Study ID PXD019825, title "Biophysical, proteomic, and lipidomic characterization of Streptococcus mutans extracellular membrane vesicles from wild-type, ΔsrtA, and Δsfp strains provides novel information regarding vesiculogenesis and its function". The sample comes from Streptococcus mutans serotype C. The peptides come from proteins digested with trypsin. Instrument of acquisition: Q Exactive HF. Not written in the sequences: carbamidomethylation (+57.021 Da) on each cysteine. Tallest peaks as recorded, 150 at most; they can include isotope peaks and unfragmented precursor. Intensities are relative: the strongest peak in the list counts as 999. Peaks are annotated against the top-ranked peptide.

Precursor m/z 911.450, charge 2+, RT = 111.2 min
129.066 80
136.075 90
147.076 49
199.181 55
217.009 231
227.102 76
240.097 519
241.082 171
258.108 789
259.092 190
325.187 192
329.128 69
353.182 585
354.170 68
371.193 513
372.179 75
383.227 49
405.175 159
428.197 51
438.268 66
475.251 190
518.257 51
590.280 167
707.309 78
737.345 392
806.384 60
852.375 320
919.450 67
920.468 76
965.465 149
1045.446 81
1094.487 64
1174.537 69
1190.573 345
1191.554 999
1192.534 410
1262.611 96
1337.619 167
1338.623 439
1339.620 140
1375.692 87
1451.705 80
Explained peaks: 475.251 y4, 590.280 y5 +D, 737.345 y6 +F, 852.375 y7 +N[Deamidated], 965.465 y8 +I, 1191.554 y10 +PE, 1338.623 y11 +F, 1451.705 y12 +I, 258.108 b2 +EQ, 371.193 b3 +L, 1174.537 y10-NH3, 240.097 b2-H2O, 241.082 b2-NH3, 353.182 b3-H2O, 354.170 b3-NH3, 227.102 int. PE, 1339.620 y11 iso1
Possible peptides:
1. EQLIFPEIN[Deamidated]FDNVDK (99%)
Elemental formula: C83H124N18O28 | Theoretical neutral mass: 1820.8832 Da | Share of listed intensity explained: 66% | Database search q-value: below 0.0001 | From protein: Large ribosomal subunit protein uL5 (rplE, Q8DS25) | Species: Streptococcus mutans